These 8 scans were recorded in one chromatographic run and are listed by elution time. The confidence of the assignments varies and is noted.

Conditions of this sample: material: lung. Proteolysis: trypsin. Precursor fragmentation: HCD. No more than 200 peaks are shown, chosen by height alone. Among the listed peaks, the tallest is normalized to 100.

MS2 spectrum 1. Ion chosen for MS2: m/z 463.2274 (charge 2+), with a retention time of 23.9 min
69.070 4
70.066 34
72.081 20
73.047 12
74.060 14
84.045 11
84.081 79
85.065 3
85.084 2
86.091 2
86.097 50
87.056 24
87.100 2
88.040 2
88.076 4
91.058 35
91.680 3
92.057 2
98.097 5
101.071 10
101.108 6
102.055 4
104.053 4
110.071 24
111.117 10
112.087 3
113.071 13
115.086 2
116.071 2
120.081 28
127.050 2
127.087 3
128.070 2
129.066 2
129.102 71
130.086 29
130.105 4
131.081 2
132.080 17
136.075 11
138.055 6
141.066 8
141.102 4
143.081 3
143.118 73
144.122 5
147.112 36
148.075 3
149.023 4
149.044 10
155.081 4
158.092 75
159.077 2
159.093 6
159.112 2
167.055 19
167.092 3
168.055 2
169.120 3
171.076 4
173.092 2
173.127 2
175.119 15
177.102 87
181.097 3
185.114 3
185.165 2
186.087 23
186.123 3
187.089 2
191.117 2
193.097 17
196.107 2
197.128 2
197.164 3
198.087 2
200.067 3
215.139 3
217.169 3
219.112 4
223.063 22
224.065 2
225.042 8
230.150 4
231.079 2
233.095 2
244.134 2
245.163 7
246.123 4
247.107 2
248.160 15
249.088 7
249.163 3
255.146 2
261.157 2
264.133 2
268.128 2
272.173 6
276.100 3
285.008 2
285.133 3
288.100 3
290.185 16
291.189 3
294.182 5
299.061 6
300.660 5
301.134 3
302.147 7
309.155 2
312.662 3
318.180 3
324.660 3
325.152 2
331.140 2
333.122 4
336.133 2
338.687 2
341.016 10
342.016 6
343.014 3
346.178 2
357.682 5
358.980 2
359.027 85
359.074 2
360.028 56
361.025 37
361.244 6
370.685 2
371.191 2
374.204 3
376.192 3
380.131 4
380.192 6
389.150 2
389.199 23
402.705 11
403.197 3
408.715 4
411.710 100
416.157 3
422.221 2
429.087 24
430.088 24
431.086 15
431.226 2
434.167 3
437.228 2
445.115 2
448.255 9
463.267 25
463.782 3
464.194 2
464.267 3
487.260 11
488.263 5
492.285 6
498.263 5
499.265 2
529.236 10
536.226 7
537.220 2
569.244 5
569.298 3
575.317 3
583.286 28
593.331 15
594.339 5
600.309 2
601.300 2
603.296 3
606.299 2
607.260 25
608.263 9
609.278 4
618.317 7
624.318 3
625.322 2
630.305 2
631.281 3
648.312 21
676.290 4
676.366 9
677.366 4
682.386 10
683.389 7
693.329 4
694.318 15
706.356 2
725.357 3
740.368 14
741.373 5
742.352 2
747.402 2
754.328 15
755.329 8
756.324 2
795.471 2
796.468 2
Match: (+57.02)-GAM(+15.99)TMLTK [likely]
Precursor neutral mass: 924.440 Da
Fragment ions:
ion	m/z
Imm-T	74.060
Imm-K-NH3	84.081
Imm-K-NH3 M+1	85.084
Imm-L/I	86.097
a1	87.056
Imm-L/I M+1	87.100
Imm-K	101.108
Imm-M	104.053
y1-H2O	129.102
y1-NH3	130.086
y1-H2O M+1	130.105
y1	147.112
a2	158.092
a2 M+1	159.093
b2	186.087
b2 M+1	187.089
y2-H2O	230.150
y2	248.160
y2 M+1	249.163
b3	333.122
y6-CH4SO(2+)	338.687
y3	361.244
y6(2+)	370.685
b4-H2O	416.157
precursor-CH4SO(2+)	431.226
b4	434.167
y4	492.285
y5-H2O	575.317
y5	593.331
y5 M+1	594.339
y6-CH4SO	676.366
y6-CH4SO M+1	677.366
y6	740.368
y6 M+1	741.373
y7-CH4SO	747.402

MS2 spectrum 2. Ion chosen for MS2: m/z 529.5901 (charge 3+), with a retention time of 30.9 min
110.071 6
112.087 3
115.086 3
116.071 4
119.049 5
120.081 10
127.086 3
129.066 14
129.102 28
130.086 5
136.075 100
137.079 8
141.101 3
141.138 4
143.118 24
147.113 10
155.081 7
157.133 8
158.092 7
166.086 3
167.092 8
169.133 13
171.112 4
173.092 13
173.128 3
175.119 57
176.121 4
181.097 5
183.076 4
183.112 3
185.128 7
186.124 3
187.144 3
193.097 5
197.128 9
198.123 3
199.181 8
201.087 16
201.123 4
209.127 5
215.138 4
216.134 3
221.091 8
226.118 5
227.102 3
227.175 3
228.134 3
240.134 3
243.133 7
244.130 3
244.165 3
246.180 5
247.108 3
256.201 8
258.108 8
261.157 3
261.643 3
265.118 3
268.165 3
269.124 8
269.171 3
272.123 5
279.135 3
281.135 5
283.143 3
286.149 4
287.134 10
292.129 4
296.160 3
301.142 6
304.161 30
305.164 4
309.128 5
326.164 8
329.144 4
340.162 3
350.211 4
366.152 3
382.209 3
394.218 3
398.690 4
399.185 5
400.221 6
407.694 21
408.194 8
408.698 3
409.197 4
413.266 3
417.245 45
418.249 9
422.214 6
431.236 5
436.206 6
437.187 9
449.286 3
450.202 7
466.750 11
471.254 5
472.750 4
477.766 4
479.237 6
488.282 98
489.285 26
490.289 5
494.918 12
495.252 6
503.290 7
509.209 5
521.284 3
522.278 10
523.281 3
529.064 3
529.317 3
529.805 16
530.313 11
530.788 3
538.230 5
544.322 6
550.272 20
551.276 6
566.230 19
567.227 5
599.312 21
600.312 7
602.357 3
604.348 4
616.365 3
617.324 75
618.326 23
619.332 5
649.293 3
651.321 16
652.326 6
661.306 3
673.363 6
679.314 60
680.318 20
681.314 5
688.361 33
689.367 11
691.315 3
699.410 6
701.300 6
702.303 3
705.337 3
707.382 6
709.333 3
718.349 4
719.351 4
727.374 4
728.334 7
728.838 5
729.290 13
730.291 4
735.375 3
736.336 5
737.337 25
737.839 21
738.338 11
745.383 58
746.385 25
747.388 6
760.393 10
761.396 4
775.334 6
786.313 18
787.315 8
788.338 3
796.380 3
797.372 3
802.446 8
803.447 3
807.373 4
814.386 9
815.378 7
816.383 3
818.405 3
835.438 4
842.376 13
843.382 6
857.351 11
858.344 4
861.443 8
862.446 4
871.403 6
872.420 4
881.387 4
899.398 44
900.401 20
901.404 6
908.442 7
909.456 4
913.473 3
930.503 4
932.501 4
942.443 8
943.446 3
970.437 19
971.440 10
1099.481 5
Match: IGGH(+57.02)GAEYGAEALER [toss-up]; (+57.02)-IGGHGAEYGAEALER [long shot]
The fragments leave the site open.
Precursor neutral mass: 1585.748 Da
Fragment ions (top candidate):
ion	m/z
Imm-H	110.071
Imm-R-NH3	112.087
int GA	129.066
Imm-Y	136.075
Imm-Y M+1	137.079
a2	143.118
int AL-CO	157.133
y1-NH3	158.092
b2	171.112
int AE-CO	173.092
y1	175.119
y1 M+1	176.121
int AE-H2O	183.076
int AL	185.128
int YG-CO	193.097
int AE	201.087
y3(2+)	209.127
int LE-CO	215.138
int YG	221.091
b3	228.134
int LE	243.133
int GAE	258.108
int AEA	272.123
y2-H2O	286.149
y2-NH3	287.134
int YGA	292.129
y2	304.161
y2 M+1	305.164
int GGH(+57.02)	309.128
int GAEA	329.144
b7(2+)	340.162
int GGH(+57.02)G	366.152
a4	394.218
y3-NH3	400.221
y3	417.245
y3 M+1	418.249
b4	422.214
b9(2+)	450.202
y4-NH3	471.254
b5	479.237
y4	488.282
y4 M+1	489.285
y4 M+2	490.289
a6	522.278
a6 M+1	523.281
b6	550.272
b6 M+1	551.276
y5-H2O	599.312
y5-H2O M+1	600.312
y5	617.324
y5 M+1	618.326
y5 M+2	619.332
a7	651.321
a7 M+1	652.326
b7-H2O	661.306
b7	679.314
b7 M+1	680.318
y6	688.361
y6 M+1	689.367
y7-H2O	727.374
y14-H2O(2+)	728.334
y14-H2O(2+) M+1	728.838
y14(2+)	737.337
y14(2+) M+1	737.839
y14(2+) M+2	738.338
y7	745.383
y7 M+1	746.385
y7 M+2	747.388
a8	814.386
b8	842.376
b8 M+1	843.382
a9	871.403
b9-H2O	881.387
b9	899.398
b9 M+1	900.401
b9 M+2	901.404
y8	908.442
a10	942.443
a10 M+1	943.446
b10	970.437
b10 M+1	971.440
b11	1099.481

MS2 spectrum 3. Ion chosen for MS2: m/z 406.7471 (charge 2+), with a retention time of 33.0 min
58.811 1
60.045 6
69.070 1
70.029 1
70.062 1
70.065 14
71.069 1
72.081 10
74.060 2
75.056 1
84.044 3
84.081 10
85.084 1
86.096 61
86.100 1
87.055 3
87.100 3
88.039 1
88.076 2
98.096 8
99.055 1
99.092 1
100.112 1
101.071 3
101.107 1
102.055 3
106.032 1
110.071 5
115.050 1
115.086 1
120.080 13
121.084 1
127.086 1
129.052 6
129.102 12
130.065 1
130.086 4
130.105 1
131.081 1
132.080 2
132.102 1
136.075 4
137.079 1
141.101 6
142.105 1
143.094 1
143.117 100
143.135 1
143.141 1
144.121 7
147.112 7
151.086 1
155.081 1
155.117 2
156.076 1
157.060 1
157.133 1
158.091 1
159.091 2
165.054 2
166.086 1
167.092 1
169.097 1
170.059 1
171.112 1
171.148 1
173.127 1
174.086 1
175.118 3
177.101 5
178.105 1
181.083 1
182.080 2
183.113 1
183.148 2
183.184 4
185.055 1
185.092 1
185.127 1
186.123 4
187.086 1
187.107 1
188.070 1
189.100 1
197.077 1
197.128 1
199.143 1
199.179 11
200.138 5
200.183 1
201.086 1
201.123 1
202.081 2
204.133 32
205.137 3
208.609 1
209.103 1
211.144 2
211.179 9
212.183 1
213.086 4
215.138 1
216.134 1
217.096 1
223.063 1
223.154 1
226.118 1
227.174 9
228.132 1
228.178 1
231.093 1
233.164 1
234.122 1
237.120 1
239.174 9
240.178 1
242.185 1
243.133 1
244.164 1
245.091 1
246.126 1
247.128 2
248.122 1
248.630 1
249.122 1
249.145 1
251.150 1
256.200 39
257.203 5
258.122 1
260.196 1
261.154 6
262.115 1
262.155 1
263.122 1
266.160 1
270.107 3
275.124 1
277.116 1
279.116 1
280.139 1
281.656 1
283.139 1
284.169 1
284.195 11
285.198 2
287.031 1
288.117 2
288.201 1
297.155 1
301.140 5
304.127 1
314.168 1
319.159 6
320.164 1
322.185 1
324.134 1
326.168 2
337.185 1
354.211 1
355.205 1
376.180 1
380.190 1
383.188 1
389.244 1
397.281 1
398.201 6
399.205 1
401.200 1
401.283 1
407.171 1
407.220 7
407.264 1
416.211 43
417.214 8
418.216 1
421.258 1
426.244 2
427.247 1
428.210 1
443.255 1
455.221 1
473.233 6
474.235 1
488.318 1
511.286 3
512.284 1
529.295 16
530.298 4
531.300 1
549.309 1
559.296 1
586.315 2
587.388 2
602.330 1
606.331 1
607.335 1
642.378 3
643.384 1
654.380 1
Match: (+57.02)-LLIPDGK [very likely]
Bond coverage: 6 of 6
Precursor neutral mass: 811.480 Da
Fragment ions:
ion	m/z
Imm-P	70.065
Imm-P M+1	71.069
Imm-K-NH3	84.081
Imm-K-NH3 M+1	85.084
Imm-L/I	86.096
Imm-L/I M+1	87.100
Imm-D	88.039
Imm-K	101.107
y1-H2O	129.102
y1-NH3	130.086
y1-H2O M+1	130.105
a1	143.117
a1 M+1	144.121
y1	147.112
b1	171.112
int IP-CO	183.148
int PD-CO	185.092
y2-H2O	186.123
y2-NH3	187.107
int LI-CO	199.179
int LI-CO M+1	200.183
y2	204.133
y2 M+1	205.137
y4(2+)	208.609
int IP	211.144
int PD	213.086
int LI	227.174
int LI M+1	228.178
a2	256.200
a2 M+1	257.203
int PDG	270.107
b2	284.195
b2 M+1	285.198
y3	319.159
y3 M+1	320.164
int IPD	326.168
int IPDG	383.188
b3	397.281
y4-H2O	398.201
y4-H2O M+1	399.205
y4	416.211
y4 M+1	417.214
y4 M+2	418.216
y5-H2O	511.286
y5	529.295
y5 M+1	530.298
y5 M+2	531.300
y6	642.378
y6 M+1	643.384

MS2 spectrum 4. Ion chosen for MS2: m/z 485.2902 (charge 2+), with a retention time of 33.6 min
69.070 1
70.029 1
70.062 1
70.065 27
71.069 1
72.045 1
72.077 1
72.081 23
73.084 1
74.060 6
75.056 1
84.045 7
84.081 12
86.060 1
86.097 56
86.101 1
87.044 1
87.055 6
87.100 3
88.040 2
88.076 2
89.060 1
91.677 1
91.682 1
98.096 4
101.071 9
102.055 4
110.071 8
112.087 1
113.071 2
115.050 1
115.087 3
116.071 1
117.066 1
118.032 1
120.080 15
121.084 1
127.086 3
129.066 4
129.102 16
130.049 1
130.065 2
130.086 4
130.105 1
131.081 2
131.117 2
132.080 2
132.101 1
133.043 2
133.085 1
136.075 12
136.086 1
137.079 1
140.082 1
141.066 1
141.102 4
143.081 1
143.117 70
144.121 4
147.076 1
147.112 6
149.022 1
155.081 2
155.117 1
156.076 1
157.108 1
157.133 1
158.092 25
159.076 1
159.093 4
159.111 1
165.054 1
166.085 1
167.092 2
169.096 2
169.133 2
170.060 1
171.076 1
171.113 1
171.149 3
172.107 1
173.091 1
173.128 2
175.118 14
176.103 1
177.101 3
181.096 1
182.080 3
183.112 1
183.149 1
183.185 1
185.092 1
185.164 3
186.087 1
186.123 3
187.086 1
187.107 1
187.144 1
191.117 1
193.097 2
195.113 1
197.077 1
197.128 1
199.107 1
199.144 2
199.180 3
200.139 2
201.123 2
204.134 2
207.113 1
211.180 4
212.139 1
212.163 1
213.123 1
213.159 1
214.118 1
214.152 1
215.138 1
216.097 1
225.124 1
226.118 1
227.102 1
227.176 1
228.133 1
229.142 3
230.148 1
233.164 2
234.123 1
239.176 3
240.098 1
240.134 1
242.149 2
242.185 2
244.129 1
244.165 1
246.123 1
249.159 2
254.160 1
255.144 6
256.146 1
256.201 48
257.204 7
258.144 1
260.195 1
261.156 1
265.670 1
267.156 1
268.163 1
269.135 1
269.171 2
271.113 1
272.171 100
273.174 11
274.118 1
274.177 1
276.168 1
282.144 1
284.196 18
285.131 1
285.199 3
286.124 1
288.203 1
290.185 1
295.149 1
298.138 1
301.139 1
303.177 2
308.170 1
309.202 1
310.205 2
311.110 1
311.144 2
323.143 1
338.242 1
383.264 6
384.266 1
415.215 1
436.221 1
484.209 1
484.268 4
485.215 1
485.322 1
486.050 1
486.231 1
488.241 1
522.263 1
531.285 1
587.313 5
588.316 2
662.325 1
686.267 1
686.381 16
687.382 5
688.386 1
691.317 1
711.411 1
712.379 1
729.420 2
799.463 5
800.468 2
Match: (+57.02)-LLVVTDPR [very likely]
Bond coverage: 6 of 7
Precursor neutral mass: 968.566 Da
Fragment ions:
ion	m/z
Imm-P	70.065
Imm-P M+1	71.069
Imm-V	72.081
Imm-V M+1	73.084
Imm-T	74.060
Imm-L/I	86.097
Imm-D	88.040
Imm-R-NH3	112.087
a1	143.117
a1 M+1	144.121
y1-H2O	157.108
y1-NH3	158.092
y1-NH3 M+1	159.093
b1	171.113
int VV-CO	171.149
int VT-CO	173.128
y1	175.118
int VT-H2O	183.112
int LV-CO	185.164
int VV	199.144
int VT	201.123
int LV	213.159
y2-H2O	254.160
y2-NH3	255.144
y2-NH3 M+1	256.146
a2	256.201
a2 M+1	257.204
y2	272.171
y2 M+1	273.174
y2 M+2	274.177
b2	284.196
b2 M+1	285.199
b3	383.264
b3 M+1	384.266
int VVTD	415.215
y4	488.241
y5	587.313
y5 M+1	588.316
y6	686.381
y6 M+1	687.382
y6 M+2	688.386
y7	799.463
y7 M+1	800.468

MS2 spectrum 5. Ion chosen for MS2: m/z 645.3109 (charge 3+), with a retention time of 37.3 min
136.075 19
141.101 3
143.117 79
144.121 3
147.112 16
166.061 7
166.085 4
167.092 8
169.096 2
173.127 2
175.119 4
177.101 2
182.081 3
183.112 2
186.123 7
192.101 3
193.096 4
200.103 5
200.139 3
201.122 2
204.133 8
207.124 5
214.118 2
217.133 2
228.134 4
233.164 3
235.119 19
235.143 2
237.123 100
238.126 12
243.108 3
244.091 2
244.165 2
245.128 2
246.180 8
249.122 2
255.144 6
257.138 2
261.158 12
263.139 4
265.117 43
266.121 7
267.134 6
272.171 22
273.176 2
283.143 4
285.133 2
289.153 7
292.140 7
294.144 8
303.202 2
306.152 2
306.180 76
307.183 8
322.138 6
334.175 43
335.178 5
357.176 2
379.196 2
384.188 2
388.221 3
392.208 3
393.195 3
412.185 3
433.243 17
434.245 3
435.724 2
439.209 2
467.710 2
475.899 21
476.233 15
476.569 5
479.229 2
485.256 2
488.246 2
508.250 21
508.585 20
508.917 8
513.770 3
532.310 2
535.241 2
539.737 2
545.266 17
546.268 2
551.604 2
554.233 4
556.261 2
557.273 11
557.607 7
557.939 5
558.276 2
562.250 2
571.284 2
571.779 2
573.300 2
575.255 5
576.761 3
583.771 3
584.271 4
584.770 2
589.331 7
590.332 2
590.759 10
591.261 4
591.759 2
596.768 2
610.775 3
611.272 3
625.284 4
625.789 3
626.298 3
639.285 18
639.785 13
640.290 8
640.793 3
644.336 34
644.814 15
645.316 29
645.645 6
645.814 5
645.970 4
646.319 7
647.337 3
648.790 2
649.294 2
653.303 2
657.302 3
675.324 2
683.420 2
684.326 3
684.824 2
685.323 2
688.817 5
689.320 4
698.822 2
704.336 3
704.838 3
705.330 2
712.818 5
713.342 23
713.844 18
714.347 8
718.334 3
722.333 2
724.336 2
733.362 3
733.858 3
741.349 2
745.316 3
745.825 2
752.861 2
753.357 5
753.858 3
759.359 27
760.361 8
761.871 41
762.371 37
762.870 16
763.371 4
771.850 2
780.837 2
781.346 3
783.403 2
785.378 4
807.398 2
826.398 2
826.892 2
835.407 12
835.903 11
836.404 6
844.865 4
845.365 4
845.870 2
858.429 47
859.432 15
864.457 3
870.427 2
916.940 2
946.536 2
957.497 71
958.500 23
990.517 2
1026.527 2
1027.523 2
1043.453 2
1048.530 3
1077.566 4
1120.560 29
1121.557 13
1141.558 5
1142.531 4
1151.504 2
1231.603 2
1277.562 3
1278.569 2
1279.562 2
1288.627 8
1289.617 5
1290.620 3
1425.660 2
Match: TYFPHFD(+57.02)VSHGSAQVKG [toss-up]; TYFPH(+57.02)FDVSHGSAQVKG [long shot]; TYFPHFDVSH(+57.02)GSAQVKG [long shot]
The fragments leave the site open.
Precursor neutral mass: 1932.911 Da
Fragment ions (top candidate):
ion	m/z
Imm-Y	136.075
y2-H2O	186.123
y2	204.133
a2	237.123
a2 M+1	238.126
b2	265.117
b2 M+1	266.121
y3	303.202
a3	384.188
y8(2+)	392.208
b3	412.185
y9(2+)	435.724
y10(2+)	485.256
y14(3+)	508.250
y14(3+) M+1	508.585
y14(3+) M+2	508.917
int PHFD(+57.02)	554.233
y15(3+)	557.273
y15(3+) M+1	557.607
y15(3+) M+2	557.939
y15(3+) M+3	558.276
y11(2+)	571.284
y6	589.331
y6 M+1	590.332
int PHFD(+57.02)V	653.303
y13-H2O(2+)	704.336
y13-H2O(2+) M+1	704.838
y13(2+)	713.342
y13(2+) M+1	713.844
y13(2+) M+2	714.347
y14-H2O(2+)	752.861
y14-NH3(2+)	753.357
y14-NH3(2+) M+1	753.858
y14(2+)	761.871
y14(2+) M+1	762.371
y14(2+) M+2	762.870
y14(2+) M+3	763.371
y8	783.403
y15-H2O(2+)	826.398
y15(2+)	835.407
y15(2+) M+1	835.903
y15(2+) M+2	836.404
y9	870.427
y16(2+)	916.940
y11	1141.558
b9	1151.504
y12	1288.627
y13	1425.660

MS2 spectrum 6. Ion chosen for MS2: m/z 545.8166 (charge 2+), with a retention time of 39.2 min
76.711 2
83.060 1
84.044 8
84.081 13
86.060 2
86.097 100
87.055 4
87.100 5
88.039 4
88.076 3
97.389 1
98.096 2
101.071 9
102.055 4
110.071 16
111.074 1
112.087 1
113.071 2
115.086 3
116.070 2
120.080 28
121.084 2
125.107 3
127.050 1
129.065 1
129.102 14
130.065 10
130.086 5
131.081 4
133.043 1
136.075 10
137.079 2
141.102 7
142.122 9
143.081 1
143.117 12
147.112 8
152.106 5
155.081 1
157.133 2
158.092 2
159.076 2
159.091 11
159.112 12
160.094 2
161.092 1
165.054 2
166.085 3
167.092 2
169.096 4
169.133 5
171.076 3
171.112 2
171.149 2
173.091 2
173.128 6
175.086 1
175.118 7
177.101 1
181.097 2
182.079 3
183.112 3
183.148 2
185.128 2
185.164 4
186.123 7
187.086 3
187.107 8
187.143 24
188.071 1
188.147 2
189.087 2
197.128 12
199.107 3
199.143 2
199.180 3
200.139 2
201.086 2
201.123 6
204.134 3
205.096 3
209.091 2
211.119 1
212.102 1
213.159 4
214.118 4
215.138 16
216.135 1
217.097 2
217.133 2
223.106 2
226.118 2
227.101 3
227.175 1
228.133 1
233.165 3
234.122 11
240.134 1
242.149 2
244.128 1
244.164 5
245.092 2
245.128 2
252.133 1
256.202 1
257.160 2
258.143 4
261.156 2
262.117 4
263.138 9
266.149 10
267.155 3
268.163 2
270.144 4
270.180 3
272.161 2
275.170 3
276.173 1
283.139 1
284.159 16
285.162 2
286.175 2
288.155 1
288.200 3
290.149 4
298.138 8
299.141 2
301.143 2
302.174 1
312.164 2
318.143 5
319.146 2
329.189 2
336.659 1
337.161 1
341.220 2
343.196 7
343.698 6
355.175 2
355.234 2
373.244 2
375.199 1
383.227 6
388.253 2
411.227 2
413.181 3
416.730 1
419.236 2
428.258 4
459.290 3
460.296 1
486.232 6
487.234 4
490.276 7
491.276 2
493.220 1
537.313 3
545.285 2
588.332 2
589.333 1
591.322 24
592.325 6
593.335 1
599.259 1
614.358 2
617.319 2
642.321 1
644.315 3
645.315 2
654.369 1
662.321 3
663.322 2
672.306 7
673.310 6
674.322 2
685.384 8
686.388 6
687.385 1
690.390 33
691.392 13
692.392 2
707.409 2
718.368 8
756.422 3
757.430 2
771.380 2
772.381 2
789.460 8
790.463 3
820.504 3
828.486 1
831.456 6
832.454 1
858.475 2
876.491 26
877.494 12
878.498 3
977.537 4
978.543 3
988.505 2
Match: LTSVVTARPF [near certain]
Bond coverage: 9 of 9
Precursor neutral mass: 1089.619 Da
Fragment ions:
ion	m/z
Imm-L/I	86.097
Imm-L/I M+1	87.100
Imm-R-NH3	112.087
Imm-F	120.080
Imm-F M+1	121.084
int TA-H2O	155.081
int SV-CO	159.112
int TS-CO	161.092
y1	166.085
int SV-H2O	169.096
int TS-H2O	171.076
int VV-CO	171.149
int TA	173.091
int VT-CO	173.128
int VT-H2O	183.112
int SV	187.107
a2	187.143
a2 M+1	188.147
int TS	189.087
b2-H2O	197.128
int VV	199.143
int VT	201.123
b2	215.138
y2-H2O	245.128
y2	263.138
int SVV-H2O	268.163
int TSV-H2O	270.144
int VTA	272.161
b3-H2O	284.159
b3-H2O M+1	285.162
int SVV	286.175
int TSV	288.155
int TAR	329.189
b4-H2O	383.227
y3	419.236
int VTAR	428.258
y4	490.276
y4 M+1	491.276
y5	591.322
y5 M+1	592.325
y6	690.390
y6 M+1	691.392
y6 M+2	692.392
y7	789.460
y7 M+1	790.463
b8	828.486
y8-H2O	858.475
y8	876.491
y8 M+1	877.494
y8 M+2	878.498
y9	977.537
y9 M+1	978.543

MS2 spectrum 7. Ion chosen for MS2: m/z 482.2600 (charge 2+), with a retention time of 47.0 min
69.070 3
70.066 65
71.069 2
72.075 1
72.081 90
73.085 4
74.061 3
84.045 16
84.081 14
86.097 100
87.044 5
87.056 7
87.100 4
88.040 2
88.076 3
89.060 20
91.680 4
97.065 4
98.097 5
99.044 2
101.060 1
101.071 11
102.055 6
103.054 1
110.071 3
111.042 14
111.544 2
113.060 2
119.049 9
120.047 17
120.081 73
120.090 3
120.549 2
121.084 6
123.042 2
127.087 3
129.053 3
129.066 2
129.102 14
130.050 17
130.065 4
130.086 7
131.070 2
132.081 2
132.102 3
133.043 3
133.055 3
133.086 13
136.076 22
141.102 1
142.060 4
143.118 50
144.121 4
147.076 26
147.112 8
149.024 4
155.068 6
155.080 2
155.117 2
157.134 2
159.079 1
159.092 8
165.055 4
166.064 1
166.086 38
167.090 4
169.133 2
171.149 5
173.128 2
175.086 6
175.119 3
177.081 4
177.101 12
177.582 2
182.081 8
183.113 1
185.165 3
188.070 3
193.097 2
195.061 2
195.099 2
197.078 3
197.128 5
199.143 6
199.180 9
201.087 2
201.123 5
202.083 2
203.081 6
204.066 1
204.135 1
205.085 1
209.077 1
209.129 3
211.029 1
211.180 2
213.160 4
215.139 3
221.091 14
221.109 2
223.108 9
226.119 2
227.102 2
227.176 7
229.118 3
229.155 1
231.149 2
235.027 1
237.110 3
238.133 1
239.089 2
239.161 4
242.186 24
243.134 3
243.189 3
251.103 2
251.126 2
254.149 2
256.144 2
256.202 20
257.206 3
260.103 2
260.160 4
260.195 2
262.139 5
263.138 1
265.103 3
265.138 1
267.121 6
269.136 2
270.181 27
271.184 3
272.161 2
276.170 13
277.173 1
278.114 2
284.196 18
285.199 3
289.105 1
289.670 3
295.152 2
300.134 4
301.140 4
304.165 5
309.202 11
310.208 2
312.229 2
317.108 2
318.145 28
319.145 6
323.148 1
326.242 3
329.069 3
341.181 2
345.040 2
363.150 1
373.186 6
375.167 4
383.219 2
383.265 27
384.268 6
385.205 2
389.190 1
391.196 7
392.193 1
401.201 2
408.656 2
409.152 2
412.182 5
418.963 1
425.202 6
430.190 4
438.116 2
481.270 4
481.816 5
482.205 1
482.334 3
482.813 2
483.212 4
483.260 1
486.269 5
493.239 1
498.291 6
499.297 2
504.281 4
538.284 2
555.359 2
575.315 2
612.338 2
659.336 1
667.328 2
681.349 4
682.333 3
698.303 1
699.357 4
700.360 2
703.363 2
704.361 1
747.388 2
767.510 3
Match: (+57.02)-FVSLAELQ [toss-up]
Precursor neutral mass: 962.505 Da
Fragment ions:
ion	m/z
Imm-V	72.081
Imm-V M+1	73.085
Imm-E-H2O	84.045
Imm-L/I	86.097
Imm-L/I M+1	87.100
Imm-Q	101.071
Imm-E	102.055
Imm-F	120.081
Imm-F M+1	121.084
y1-H2O	129.066
y1-NH3	130.050
y1	147.076
a1	177.101
y2-NH3	243.134
int SLA-H2O	254.149
y2	260.160
int SLA	272.161
a2	276.170
a2 M+1	277.173
b2	304.165
b3-H2O	373.186
b3	391.196
int SLAE	401.201
b4-H2O	486.269
b4	504.281
b5	575.315

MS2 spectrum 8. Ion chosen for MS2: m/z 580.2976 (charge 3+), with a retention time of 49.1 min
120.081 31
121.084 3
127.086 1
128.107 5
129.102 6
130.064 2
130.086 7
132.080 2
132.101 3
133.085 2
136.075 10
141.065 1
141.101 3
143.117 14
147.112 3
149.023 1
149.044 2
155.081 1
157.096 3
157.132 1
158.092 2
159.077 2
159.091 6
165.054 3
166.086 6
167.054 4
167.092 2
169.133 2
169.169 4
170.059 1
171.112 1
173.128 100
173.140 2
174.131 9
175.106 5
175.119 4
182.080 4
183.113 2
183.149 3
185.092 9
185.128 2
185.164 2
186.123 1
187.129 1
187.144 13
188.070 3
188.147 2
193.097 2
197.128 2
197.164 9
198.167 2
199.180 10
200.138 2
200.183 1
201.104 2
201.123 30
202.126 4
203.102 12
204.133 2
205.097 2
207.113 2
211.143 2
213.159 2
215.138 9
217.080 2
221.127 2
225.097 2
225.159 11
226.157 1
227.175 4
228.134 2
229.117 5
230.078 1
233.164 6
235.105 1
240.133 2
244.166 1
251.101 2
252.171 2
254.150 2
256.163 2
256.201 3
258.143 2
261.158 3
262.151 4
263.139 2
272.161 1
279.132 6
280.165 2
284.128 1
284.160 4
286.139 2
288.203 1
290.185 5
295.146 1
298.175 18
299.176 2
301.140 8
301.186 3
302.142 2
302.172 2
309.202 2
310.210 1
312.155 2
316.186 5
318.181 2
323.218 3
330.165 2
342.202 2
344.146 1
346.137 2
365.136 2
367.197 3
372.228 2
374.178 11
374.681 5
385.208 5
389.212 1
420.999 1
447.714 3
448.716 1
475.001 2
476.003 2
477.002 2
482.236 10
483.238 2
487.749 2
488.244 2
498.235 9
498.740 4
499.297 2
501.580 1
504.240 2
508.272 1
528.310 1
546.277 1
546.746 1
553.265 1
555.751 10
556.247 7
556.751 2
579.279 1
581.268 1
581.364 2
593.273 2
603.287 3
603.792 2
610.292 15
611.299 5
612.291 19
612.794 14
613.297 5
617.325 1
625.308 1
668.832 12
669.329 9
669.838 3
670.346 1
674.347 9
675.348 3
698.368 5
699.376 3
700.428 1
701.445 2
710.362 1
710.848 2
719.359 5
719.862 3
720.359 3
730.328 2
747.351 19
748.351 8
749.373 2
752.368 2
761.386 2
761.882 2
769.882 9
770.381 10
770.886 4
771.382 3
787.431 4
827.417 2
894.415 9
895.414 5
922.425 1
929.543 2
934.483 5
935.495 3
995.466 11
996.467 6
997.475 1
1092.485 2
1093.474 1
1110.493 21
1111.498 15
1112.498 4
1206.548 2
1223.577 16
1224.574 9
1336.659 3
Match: unidentified
Precursor neutral mass: 1737.871 Da